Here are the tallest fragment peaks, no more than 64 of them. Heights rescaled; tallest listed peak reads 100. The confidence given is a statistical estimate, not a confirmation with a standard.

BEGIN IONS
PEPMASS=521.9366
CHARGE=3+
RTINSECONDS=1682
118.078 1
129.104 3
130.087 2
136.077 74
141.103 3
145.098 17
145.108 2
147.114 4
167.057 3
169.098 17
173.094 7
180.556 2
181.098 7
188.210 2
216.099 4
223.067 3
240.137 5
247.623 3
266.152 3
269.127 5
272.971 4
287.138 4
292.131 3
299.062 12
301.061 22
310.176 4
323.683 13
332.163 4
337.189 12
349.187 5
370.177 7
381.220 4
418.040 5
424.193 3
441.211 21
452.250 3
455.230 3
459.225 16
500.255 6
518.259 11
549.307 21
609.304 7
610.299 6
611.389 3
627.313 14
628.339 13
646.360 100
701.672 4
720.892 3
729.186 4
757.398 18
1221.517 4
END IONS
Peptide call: TANTAPAYQPPAAYK - 0.99
Elemental formula: C71H106N18O22
Precursor mass error: +9.6 ppm
Explained intensity: 76%
Residues whose order the peaks leave open: T1-A2, T4-A5, P6-A7, Y8-Q9
Peaks accounted for:
| m/z | ion |
|---|---|
| 147.11 | y1 |
| 310.18 | y2 |
| 381.22 | y3 |
| 452.25 | y4 |
| 549.31 | y5 |
| 646.36 | y6 |
| 323.68 | y6++ |
| 173.09 | b2 |
| 287.14 | b3 |
| 459.23 | b5 |
| 627.31 | b7 |
| 129.10 | y1-H2O |
| 130.09 | y1-NH3 |
| 757.40 | y7-NH3 |
| 269.13 | b3-H2O |
| 370.18 | b4-H2O |
| 441.21 | b5-H2O |
| 609.30 | b7-H2O |
| 145.10 | a2 |
| 141.10 | AP-CO internal |
| 169.10 | AP internal |
| 216.10 | NT internal |
| 240.14 | APA internal |
| 266.15 | PPA internal |
| 292.13 | YQ internal |
| 332.16 | PAY internal |
| 337.19 | PPAA internal |
| 500.26 | PPAAY internal |
| 136.08 | Y immonium |

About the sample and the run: The sample is from Homo sapiens. Fragmentation method: HCD.